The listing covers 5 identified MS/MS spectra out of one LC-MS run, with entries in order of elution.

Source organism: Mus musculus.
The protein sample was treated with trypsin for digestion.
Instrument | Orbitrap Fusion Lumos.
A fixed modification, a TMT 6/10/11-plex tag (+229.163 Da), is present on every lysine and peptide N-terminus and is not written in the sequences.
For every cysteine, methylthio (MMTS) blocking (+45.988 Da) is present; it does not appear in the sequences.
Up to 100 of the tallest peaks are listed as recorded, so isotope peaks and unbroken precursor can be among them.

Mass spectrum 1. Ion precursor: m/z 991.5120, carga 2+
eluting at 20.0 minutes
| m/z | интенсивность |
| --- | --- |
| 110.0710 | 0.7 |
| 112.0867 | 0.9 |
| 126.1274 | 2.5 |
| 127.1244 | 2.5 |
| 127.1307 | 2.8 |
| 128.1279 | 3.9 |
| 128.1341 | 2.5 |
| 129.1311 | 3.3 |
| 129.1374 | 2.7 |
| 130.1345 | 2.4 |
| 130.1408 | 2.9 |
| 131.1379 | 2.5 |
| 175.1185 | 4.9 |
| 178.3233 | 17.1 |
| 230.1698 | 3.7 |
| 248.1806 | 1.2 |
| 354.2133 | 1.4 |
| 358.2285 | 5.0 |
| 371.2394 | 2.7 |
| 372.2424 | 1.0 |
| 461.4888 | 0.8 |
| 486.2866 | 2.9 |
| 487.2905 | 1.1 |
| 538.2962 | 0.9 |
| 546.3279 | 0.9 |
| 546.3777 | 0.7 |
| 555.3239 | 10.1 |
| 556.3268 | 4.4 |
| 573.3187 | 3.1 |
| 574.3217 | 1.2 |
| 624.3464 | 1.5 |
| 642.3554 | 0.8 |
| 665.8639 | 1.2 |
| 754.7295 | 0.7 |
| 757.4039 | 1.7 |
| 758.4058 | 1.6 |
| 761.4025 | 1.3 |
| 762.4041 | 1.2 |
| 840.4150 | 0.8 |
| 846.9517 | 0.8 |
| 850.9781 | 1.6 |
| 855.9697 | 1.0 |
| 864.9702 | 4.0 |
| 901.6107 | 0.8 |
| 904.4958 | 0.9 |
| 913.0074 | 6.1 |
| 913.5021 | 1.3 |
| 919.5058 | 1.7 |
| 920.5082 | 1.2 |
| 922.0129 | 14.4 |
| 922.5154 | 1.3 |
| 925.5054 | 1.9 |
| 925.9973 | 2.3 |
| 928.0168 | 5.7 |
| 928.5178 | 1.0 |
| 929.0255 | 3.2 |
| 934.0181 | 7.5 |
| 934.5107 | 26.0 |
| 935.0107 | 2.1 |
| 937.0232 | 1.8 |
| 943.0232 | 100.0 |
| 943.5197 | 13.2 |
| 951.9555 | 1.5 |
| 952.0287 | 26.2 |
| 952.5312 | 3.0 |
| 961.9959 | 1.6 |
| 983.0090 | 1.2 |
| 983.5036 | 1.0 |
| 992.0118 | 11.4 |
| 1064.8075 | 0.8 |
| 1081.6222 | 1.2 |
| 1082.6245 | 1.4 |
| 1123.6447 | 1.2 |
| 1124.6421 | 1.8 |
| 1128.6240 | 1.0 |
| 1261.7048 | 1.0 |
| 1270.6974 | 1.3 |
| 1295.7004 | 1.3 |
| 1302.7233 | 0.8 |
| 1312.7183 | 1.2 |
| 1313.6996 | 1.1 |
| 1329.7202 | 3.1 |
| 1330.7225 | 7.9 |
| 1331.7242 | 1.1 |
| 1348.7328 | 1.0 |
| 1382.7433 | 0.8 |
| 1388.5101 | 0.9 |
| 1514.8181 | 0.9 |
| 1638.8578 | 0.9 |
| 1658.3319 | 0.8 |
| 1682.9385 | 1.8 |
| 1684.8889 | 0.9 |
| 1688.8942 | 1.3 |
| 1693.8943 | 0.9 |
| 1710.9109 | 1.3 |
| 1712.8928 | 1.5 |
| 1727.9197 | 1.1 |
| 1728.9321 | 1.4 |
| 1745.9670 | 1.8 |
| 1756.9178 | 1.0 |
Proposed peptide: QQSPSPIRHS[+79.9663]PSPVR (0.90)
Calculated monoisotopic mass: 1981.0098 Da; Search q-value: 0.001; Precursor neutral mass: 1981.009 Da
Ions assigned: imm H (110.0710), imm R-17 (112.0867), tag reporter (126.1274), tag reporter (127.1244), tag reporter (127.1307), tag reporter (128.1279), tag reporter (128.1341), tag reporter (129.1311), tag reporter (129.1374), tag reporter (130.1345), tag reporter (130.1408), tag reporter (131.1379), y1 (175.1185), cleaved tag (230.1698), y3-17 (354.2133), b1 (358.2285), y3 (371.2394), y3 13C (372.2424), b2 (486.2866), b2 13C (487.2905), y5-17 (538.2962), y5 (555.3239), y5 13C (556.3268), b3 (573.3187), b3 13C (574.3217), y6-98 (624.3464), b5 (757.4039), b5 13C (758.4058), y7-98 (761.4025), y7-98 13C (762.4041), b8 (1123.6447), b10-98 (1329.7202)

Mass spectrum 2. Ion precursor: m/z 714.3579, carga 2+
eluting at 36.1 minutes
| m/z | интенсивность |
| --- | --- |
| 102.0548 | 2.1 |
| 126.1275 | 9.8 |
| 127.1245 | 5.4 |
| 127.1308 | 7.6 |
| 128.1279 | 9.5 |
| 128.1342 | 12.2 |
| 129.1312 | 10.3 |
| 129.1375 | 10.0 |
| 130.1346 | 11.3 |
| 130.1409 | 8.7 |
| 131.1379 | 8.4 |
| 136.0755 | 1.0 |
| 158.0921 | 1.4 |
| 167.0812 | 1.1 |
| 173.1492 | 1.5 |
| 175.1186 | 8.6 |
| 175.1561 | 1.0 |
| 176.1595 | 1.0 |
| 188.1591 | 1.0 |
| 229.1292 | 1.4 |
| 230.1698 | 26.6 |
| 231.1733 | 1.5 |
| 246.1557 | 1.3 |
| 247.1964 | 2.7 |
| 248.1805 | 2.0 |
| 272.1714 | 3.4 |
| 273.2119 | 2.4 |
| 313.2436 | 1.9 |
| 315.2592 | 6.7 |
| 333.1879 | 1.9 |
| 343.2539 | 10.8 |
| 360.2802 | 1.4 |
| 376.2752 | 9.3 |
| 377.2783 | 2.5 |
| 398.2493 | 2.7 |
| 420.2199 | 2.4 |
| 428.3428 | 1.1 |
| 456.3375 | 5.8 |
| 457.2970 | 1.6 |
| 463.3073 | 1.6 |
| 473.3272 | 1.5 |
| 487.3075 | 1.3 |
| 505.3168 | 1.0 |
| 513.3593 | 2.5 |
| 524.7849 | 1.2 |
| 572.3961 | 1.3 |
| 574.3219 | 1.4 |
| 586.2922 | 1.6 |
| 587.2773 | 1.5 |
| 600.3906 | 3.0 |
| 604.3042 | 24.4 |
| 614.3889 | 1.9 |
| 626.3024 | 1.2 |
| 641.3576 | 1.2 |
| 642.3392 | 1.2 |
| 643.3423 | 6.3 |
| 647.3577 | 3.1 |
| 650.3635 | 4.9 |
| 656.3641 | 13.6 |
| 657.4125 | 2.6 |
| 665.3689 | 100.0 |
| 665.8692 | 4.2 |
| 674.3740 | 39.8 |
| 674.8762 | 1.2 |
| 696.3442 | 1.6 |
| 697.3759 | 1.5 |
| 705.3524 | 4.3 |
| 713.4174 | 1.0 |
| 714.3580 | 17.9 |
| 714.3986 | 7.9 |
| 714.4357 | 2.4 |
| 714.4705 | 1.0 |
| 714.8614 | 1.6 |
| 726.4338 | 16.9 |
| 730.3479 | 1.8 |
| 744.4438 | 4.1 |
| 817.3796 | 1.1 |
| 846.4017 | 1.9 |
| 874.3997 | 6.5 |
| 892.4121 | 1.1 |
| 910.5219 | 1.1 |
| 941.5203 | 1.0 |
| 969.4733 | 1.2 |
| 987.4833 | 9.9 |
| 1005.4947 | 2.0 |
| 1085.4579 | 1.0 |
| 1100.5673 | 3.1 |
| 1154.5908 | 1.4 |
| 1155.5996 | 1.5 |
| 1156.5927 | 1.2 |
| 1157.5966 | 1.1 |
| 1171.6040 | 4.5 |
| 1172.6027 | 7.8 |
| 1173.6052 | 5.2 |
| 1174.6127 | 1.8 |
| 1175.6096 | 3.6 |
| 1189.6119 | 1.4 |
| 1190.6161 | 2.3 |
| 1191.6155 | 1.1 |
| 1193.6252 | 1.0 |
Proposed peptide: LLGSGS[+79.9663]PSSSAR (0.98)
Calculated monoisotopic mass: 1426.7020 Da; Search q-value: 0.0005; Precursor neutral mass: 1426.701 Da
Ions assigned: tag reporter (126.1275), tag reporter (127.1245), tag reporter (127.1308), tag reporter (128.1279), tag reporter (128.1342), tag reporter (129.1312), tag reporter (129.1375), tag reporter (130.1346), tag reporter (130.1409), tag reporter (131.1379), y1-17 (158.0921), y1 (175.1186), y2-17 (229.1292), cleaved tag (230.1698), cleaved tag 13C (231.1733), y2 (246.1557), a1 (315.2592), y3 (333.1879), b1 (343.2539), y4 (420.2199), a2 (428.3428), b2 (456.3375), b3 (513.3593), a4 (572.3961), y6-18 (586.2922), y6-17 (587.2773), b4 (600.3906), y6 (604.3042), b5 (657.4125), precursor-98^2 (665.3689), precursor-98^2 13C (665.8692), precursor-18^2 (705.3524), precursor^2 (714.3580), b6-98 (726.4338), y8-98 (730.3479), y9-98 (817.3796), y10-98 (874.3997), b8-98 (910.5219), y11-98 (987.4833), y11 (1085.4579)

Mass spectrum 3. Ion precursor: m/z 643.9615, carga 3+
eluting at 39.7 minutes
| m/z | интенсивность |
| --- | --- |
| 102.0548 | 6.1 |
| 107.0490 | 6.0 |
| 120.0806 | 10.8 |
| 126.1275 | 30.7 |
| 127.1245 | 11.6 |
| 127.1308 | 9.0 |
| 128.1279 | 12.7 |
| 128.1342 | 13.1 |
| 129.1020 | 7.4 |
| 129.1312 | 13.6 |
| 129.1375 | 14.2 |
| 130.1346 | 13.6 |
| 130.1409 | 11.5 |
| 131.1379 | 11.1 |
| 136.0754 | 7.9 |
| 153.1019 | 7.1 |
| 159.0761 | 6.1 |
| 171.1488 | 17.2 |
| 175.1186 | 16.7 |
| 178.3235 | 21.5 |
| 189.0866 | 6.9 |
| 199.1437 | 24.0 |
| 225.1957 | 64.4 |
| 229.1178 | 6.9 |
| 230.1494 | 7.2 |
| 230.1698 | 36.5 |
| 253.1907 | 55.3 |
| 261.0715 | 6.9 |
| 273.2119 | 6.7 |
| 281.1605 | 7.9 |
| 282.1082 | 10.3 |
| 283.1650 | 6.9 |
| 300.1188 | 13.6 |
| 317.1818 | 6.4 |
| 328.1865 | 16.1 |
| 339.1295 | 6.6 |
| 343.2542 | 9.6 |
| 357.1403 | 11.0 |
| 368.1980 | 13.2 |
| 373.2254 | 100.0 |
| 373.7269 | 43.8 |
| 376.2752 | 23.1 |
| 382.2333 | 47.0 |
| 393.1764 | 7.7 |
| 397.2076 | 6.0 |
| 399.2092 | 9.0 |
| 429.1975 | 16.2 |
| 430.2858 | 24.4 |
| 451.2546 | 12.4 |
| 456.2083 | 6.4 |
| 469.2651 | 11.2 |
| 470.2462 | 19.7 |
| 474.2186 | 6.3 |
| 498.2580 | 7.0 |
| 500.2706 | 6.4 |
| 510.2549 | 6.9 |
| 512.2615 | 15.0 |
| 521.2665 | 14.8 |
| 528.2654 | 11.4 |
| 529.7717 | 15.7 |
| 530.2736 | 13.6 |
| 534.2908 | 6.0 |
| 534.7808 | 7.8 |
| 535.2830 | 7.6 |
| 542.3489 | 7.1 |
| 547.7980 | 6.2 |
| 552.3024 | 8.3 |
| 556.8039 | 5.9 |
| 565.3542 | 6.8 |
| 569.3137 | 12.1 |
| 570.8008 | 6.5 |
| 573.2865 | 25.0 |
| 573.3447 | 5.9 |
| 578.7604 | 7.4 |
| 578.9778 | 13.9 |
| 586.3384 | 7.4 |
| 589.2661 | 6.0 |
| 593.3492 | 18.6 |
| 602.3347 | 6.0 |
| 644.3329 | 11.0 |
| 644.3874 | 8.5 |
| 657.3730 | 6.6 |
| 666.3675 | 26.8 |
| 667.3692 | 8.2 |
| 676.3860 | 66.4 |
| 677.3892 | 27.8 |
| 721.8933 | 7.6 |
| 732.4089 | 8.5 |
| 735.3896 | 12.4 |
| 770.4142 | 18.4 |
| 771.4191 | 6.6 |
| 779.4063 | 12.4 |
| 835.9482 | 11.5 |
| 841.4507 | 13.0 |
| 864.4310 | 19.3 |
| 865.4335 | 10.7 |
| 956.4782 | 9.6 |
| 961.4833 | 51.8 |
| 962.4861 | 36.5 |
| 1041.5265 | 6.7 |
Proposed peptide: ISYT[+79.9663]PPES[+79.9663]PVASHR (0.99)
Calculated monoisotopic mass: 1928.8638 Da; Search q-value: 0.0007; Precursor neutral mass: 1928.863 Da
Ions assigned: imm E (102.0548), tag reporter (126.1275), tag reporter (127.1245), tag reporter (127.1308), tag reporter (128.1279), tag reporter (128.1342), tag reporter (129.1312), tag reporter (129.1375), tag reporter (130.1346), tag reporter (130.1409), tag reporter (131.1379), imm Y (136.0754), y1 (175.1186), cleaved tag (230.1698), b1 (343.2542), y7-98^2 (368.1980), y3 (399.2092), b2 (430.2858), y4 (470.2462), y10-98^2 (529.7717), y10-98^2 13C (530.2736), a3 (565.3542), y5 (569.3137), y10^2 (578.7604), b3 (593.3492), y6 (666.3675), y6 13C (667.3692), b4-98 (676.3860), b4-98 13C (677.3892), y7-98 (735.3896), y8-98 (864.4310), y8-98 13C (865.4335), y9-98 (961.4833), y9-98 13C (962.4861)

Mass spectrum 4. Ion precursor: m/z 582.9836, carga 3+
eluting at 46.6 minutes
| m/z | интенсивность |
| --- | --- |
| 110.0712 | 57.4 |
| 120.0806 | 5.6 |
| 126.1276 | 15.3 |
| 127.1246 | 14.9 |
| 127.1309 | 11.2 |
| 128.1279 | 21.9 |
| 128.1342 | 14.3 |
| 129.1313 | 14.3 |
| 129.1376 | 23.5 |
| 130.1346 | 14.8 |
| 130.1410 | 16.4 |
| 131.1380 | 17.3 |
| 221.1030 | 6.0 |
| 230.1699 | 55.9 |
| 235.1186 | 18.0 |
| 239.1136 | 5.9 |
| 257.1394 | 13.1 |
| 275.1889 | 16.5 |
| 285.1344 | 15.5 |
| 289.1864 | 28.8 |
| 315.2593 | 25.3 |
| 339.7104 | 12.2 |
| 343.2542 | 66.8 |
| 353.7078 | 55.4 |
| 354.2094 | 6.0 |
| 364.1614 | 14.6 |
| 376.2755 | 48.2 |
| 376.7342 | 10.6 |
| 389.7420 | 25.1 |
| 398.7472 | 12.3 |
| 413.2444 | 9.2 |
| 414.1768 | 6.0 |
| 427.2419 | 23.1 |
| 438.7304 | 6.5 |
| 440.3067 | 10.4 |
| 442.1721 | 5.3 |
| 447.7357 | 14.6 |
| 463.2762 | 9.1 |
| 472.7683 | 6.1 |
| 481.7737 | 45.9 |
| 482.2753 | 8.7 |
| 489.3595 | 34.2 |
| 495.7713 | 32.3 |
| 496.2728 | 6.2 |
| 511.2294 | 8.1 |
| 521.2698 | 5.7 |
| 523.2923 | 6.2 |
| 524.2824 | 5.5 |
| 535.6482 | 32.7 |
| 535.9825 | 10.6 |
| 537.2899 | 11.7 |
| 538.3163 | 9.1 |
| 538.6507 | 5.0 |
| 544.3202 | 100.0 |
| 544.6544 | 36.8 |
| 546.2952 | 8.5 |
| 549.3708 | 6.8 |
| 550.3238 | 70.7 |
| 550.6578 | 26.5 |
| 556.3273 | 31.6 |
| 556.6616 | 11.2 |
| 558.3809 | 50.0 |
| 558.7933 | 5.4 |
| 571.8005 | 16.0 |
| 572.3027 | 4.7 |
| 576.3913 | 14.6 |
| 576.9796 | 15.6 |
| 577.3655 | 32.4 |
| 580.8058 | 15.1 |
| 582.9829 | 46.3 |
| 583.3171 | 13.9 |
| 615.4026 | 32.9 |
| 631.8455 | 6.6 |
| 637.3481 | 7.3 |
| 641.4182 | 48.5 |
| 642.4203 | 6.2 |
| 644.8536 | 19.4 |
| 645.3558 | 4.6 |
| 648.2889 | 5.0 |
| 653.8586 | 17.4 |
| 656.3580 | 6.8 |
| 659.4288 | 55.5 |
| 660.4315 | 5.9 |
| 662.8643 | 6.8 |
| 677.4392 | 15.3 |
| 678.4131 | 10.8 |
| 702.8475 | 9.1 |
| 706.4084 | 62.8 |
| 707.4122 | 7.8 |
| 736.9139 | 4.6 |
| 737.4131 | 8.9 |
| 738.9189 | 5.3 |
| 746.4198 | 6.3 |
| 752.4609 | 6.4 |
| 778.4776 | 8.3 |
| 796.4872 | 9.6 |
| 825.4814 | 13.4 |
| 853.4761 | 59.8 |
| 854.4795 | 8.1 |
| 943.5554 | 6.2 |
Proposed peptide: IPHEFHTS[+79.9663]IK (0.85); alternatively IPHEFHT[+79.9663]SIK (0.10)
Too few site-determining ions to place the modification firmly.
Calculated monoisotopic mass: 1745.9272 Da; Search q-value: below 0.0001; Precursor neutral mass: 1745.929 Da
Ions assigned (top candidate): imm H (110.0712), imm F (120.0806), tag reporter (126.1276), tag reporter (127.1246), tag reporter (127.1309), tag reporter (128.1279), tag reporter (128.1342), tag reporter (129.1313), tag reporter (129.1376), tag reporter (130.1346), tag reporter (130.1410), tag reporter (131.1380), internal-HT-18 (221.1030), cleaved tag (230.1699), internal-PH (235.1186), internal-HT (239.1136), internal-FH-28 (257.1394), internal-FH (285.1344), b3^2 (289.1864), a1 (315.2593), b1 (343.2542), b4^2 (353.7078), b4^2 13C (354.2094), internal-PHE (364.1614), y1 (376.2755), y5-98^2 (398.7472), internal-HEF (414.1768), b5^2 (427.2419), y5-18^2 (438.7304), b2 (440.3067), y5^2 (447.7357), y2 (489.3595), b6^2 (495.7713), b6^2 13C (496.2728), internal-PHEF (511.2294), y6^2 (521.2698), b7-18^2 (537.2899), b7^2 (546.2952), a3 (549.3708), precursor-98^3 (550.3238), precursor-98^3 13C (550.6578), y3-98 (558.3809), precursor-18^3 (576.9796), b3 (577.3655), b8-98^2 (580.8058), precursor^3 (582.9829), precursor^3 13C (583.3171), b9-98^2 (637.3481), internal-PHEFH (648.2889), y9-98^2 (653.8586), y3 (656.3580), y4-98 (659.4288), y4-98 13C (660.4315), a4 (678.4131), y9^2 (702.8475), b4 (706.4084), b4 13C (707.4122), y5-98 (796.4872), a5 (825.4814), b5 (853.4761), b5 13C (854.4795), y6-98 (943.5554)

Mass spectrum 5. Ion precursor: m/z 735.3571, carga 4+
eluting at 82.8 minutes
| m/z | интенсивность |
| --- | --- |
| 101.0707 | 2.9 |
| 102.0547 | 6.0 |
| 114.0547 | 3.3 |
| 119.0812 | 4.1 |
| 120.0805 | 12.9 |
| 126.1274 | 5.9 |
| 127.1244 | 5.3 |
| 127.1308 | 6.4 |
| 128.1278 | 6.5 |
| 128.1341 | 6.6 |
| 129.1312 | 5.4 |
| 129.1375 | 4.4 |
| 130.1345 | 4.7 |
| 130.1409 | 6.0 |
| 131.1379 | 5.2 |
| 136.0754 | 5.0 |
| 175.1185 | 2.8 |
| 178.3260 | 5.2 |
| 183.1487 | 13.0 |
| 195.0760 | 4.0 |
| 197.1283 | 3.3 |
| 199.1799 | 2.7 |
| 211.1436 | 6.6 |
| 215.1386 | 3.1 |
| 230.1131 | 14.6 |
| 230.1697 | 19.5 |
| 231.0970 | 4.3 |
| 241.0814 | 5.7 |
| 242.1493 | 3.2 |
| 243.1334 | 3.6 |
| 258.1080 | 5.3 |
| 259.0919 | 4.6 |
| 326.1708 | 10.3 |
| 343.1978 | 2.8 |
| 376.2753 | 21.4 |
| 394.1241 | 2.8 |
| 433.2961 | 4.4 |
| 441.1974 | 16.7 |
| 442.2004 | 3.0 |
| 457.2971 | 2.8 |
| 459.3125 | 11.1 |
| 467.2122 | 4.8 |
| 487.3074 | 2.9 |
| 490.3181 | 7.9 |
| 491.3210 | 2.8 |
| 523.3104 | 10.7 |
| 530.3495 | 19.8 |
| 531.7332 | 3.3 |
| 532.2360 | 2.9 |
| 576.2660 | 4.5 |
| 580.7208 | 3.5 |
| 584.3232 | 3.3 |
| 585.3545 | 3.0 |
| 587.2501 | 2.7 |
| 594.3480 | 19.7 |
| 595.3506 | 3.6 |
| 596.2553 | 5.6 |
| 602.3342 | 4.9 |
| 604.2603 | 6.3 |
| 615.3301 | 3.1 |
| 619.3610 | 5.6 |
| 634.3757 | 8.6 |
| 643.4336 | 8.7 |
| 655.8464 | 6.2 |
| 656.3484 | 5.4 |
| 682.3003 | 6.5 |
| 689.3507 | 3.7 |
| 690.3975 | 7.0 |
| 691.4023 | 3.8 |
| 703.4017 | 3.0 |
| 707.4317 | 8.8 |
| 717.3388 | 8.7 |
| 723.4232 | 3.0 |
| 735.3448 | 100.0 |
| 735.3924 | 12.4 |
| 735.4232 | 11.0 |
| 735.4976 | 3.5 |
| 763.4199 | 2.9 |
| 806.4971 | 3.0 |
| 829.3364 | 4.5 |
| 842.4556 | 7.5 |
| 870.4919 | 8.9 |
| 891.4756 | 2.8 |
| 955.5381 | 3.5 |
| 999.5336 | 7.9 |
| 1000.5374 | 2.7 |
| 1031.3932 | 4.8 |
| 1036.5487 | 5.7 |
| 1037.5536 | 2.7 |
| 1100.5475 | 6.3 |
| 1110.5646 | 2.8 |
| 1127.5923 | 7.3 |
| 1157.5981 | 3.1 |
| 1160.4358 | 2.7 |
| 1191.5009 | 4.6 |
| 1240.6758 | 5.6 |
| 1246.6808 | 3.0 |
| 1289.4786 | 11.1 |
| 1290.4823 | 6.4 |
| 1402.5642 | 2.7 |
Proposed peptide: S[+79.9663]LGDM[+15.9949]SDEELLLPIDDYLAM[+15.9949]K (0.98)
Calculated monoisotopic mass: 2937.4046 Da; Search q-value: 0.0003; Precursor neutral mass: 2937.399 Da
Ions assigned: imm E (102.0547), tag reporter (126.1274), tag reporter (127.1244), tag reporter (127.1308), tag reporter (128.1278), tag reporter (128.1341), tag reporter (129.1312), tag reporter (129.1375), tag reporter (130.1345), tag reporter (130.1409), tag reporter (131.1379), imm Y (136.0754), cleaved tag (230.1697), internal-PID (326.1708), y1 (376.2753), internal-DDY (394.1241), internal-PIDD (441.1974), internal-PIDD 13C (442.2004), y2-64 (459.3125), y2 (523.3104), y3-64 (530.3495), b4-98 (584.3232), y3 (594.3480), y3 13C (595.3506), internal-PIDDY (604.2603), y4-64 (643.4336), y9^2 (655.8464), y9^2 13C (656.3484), b4 (682.3003), y4 (707.4317), y5-64 (806.4971), b5 (829.3364), y5 (870.4919), b7 (1031.3932), y7-64 (1036.5487), y7-64 13C (1037.5536), y7 (1100.5475), b8 (1160.4358), b9-98 (1191.5009), y9-64 (1246.6808), b9 (1289.4786), b9 13C (1290.4823), b10 (1402.5642)